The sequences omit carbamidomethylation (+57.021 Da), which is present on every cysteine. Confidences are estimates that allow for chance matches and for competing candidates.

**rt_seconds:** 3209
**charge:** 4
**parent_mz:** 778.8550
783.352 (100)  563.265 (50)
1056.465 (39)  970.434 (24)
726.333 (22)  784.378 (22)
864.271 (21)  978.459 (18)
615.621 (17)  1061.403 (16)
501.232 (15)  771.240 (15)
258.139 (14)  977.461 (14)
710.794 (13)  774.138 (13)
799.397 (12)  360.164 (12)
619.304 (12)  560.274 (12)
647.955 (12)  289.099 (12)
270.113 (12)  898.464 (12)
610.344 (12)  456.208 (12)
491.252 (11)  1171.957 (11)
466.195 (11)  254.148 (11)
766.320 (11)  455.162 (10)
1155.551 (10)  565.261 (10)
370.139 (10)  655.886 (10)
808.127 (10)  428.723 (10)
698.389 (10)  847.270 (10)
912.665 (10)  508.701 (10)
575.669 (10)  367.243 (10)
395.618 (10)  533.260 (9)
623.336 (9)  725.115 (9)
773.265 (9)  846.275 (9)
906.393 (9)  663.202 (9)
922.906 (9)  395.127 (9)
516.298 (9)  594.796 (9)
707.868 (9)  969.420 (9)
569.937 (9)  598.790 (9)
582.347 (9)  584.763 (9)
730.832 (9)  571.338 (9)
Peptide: DSCQGDSGGPVVSNGELQGIVSWGYGCAQK [strong, 90%]
Mass error: +7.9 ppm
Share of listed intensity explained: 33%
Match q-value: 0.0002
From protein: Trypsin-2 (PRSS2, P07478)
Location: 194-223
Neutral mass: 3111.391 Da
Residues the ladder does not order: D1-D6, S7-G9, P10-V12, S13-V21, G26-K30
Peaks accounted for: 289.099: internal-GCA | 563.265: y5 | 663.202: b6 | 726.333: y6 | 766.320: y7-NH3 | 783.352: y7 | 846.275: b9-H2O | 864.271: b9 | 969.420: y8 | 977.461: y18²⁺ | 1056.465: y9

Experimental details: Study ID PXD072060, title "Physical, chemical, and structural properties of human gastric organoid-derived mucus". The study's record names Homo sapiens and Sus scrofa domesticus. Sample conditions: material: bioengineered gastric mucus (organoid air-liquid interface monolayer); strain: gastric organoid. Digested with trypsin. Mass spectrometer: Bruker Daltonics timsTOF series.